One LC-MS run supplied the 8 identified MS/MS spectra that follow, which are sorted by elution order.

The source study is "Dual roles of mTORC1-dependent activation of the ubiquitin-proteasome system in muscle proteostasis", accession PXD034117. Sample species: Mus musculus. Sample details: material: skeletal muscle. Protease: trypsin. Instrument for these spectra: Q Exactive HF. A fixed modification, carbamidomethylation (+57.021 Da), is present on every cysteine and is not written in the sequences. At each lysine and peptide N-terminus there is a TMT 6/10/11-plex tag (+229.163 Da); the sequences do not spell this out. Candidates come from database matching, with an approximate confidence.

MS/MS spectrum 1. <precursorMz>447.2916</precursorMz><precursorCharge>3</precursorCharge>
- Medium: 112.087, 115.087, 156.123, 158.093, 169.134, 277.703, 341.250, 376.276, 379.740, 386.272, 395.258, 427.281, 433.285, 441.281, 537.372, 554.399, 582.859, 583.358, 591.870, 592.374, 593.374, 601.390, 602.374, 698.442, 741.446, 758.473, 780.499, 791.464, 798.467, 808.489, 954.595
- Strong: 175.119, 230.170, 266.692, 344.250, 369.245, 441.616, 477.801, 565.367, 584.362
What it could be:
* RPVPEKR: probable
Order not fixed by the main ion series: P2-V3, P4-E5
Ion assignments: 175.119 -> y1, 266.692 -> y2++, 758.473 -> y4, 379.740 -> y4++, 954.595 -> y6, 477.801 -> y6++, 386.272 -> b1, 808.489 -> b5, 158.093 -> y1-NH3, 741.446 -> y4-NH3, 565.367 -> b3-NH3, 791.464 -> b5-NH3, 554.399 -> a3, 780.499 -> a5, 441.616 -> prec-NH3+++, 584.362 -> internal-PEK, 112.087 -> immonium R-NH3, 230.170 -> cleaved tag

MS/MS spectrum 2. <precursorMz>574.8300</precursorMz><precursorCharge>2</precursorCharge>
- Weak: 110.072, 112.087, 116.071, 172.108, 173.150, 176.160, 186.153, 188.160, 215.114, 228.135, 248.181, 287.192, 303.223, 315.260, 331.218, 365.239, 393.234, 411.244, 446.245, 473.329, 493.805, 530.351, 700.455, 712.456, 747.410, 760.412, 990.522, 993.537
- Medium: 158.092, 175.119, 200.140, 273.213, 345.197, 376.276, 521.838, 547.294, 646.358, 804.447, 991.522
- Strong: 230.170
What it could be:
* DTTVTGLGR: confident
Order not fixed by the main ion series: G6-G8
Ion assignments: 175.119 -> y1, 345.197 -> b1, 446.245 -> b2, 547.294 -> b3, 646.358 -> b4, 747.410 -> b5, 158.092 -> y1-NH3, 215.114 -> y2-NH3, 228.135 -> internal-GLG, 112.087 -> immonium R-NH3, 230.170 -> cleaved tag

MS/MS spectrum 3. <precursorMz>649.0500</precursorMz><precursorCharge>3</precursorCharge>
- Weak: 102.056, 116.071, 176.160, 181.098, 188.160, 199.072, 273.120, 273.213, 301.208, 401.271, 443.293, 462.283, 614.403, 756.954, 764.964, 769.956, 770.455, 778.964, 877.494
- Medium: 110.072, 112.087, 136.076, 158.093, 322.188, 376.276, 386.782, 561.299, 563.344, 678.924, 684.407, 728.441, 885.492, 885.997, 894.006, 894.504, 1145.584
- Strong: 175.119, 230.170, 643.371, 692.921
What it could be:
* GRKPSASLEATVDR: probable
Order not fixed by the main ion series: G1-R2, P4-E9, V12-D13
Ion assignments: 175.119 -> y1, 561.299 -> y5, 1145.584 -> y11, 443.293 -> b2, 692.921 -> b9++, 728.441 -> b10++, 778.964 -> b11++, 158.093 -> y1-NH3, 273.120 -> y2-NH3, 563.344 -> b7-NH3++, 684.407 -> b9-NH3++, 769.956 -> b11-H2O++, 770.455 -> b11-NH3++, 877.494 -> b13-NH3++, 643.371 -> prec-NH3+++, 102.056 -> immonium E, 112.087 -> immonium R-NH3, 230.170 -> cleaved tag

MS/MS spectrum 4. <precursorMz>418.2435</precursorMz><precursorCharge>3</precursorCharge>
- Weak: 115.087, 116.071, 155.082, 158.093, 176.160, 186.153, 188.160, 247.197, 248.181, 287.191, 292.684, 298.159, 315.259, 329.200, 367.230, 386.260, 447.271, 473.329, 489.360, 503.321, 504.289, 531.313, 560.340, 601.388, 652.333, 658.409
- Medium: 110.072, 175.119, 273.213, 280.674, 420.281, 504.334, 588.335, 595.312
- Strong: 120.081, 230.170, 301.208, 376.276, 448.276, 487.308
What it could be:
* AFM(+15.99)GPQK: confident
Order not fixed by the main ion series: none
Ion assignments: 376.276 -> y1, 504.334 -> y2, 601.388 -> y3, 658.409 -> y4, 301.208 -> b1, 448.276 -> b2, 595.312 -> b3, 652.333 -> b4, 487.308 -> y2-NH3, 292.684 -> y3-NH3++, 531.313 -> b3-CH4SO, 588.335 -> b4-CH4SO, 273.213 -> a1, 420.281 -> a2, 155.082 -> internal-GP, 120.081 -> immonium F, 230.170 -> cleaved tag

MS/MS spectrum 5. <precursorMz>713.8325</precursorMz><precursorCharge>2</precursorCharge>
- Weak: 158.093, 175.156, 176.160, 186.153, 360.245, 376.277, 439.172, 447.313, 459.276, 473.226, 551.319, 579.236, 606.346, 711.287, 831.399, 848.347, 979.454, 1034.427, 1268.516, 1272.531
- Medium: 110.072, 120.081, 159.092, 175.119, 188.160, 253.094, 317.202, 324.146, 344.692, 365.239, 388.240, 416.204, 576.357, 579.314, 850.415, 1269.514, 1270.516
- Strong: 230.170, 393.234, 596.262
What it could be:
* YWHDNCFR: confident
Order not fixed by the main ion series: C6-F7
Ion assignments: 175.119 -> y1, 596.262 -> y4, 711.287 -> y5, 848.347 -> y6, 1034.427 -> y7, 393.234 -> b1, 579.314 -> b2, 831.399 -> b4, 416.204 -> b4++, 473.226 -> b5++, 158.093 -> y1-NH3, 579.236 -> y4-NH3, 365.239 -> a1, 551.319 -> a2, 253.094 -> internal-HD, 324.146 -> internal-WH, 439.172 -> internal-WHD, 110.072 -> immonium H, 120.081 -> immonium F, 159.092 -> immonium W, 230.170 -> cleaved tag

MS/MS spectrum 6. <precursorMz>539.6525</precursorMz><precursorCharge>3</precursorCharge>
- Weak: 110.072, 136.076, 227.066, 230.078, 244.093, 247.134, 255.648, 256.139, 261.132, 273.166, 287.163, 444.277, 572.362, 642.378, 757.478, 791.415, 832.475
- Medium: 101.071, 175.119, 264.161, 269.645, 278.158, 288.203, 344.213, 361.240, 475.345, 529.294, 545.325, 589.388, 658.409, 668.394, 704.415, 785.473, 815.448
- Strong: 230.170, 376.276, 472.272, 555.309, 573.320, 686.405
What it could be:
* NQTLVQDNVK: confident
Order not fixed by the main ion series: none
Ion assignments: 376.276 -> y1, 475.345 -> y2, 589.388 -> y3, 704.415 -> y4, 832.475 -> y5, 344.213 -> b1, 472.272 -> b2, 573.320 -> b3, 686.405 -> b4, 785.473 -> b5, 572.362 -> y3-NH3, 815.448 -> y5-NH3, 555.309 -> b3-H2O, 668.394 -> b4-H2O, 444.277 -> a2, 545.325 -> a3, 658.409 -> a4, 757.478 -> a5, 230.078 -> internal-DN, 244.093 -> internal-QD, 101.071 -> immonium Q, 230.170 -> cleaved tag

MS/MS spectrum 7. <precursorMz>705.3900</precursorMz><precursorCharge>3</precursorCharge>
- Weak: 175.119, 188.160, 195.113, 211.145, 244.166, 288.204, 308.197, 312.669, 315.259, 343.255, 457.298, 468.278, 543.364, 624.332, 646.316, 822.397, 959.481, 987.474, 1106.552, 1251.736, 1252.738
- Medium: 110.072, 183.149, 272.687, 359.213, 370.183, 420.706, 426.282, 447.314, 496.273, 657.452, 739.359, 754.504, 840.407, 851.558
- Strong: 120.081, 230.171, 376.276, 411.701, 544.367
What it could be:
* EHQDTFFEPPLPAK: probable
Order not fixed by the main ion series: F7-E8
Ion assignments: 376.276 -> y1, 447.314 -> y2, 544.367 -> y3, 272.687 -> y3++, 657.452 -> y4, 754.504 -> y5, 851.558 -> y6, 426.282 -> y6++, 359.213 -> b1, 496.273 -> b2, 624.332 -> b3, 312.669 -> b3++, 739.359 -> b4, 370.183 -> b4++, 840.407 -> b5, 420.706 -> b5++, 987.474 -> b6, 822.397 -> b5-H2O, 411.701 -> b5-H2O++, 468.278 -> a2, 959.481 -> a6, 183.149 -> internal-PL-CO, 195.113 -> internal-PP, 211.145 -> internal-PL, 308.197 -> internal-PPL, 110.072 -> immonium H, 120.081 -> immonium F, 230.171 -> cleaved tag

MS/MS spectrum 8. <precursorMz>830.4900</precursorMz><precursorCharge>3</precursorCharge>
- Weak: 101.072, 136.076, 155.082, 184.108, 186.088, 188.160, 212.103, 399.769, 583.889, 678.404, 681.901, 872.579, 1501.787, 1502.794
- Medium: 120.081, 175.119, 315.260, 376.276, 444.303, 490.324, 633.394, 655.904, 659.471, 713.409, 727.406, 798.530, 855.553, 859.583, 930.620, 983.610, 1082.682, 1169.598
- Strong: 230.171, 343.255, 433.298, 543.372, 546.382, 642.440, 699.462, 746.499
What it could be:
* ITVVGVGNVGM(+15.99)ACAISILLK: probable
Order not fixed by the main ion series: N8-L19
Ion assignments: 376.276 -> y1, 343.255 -> b1, 444.303 -> b2, 543.372 -> b3, 642.440 -> b4, 699.462 -> b5, 798.530 -> b6, 855.553 -> b7, 315.260 -> a1, 230.171 -> cleaved tag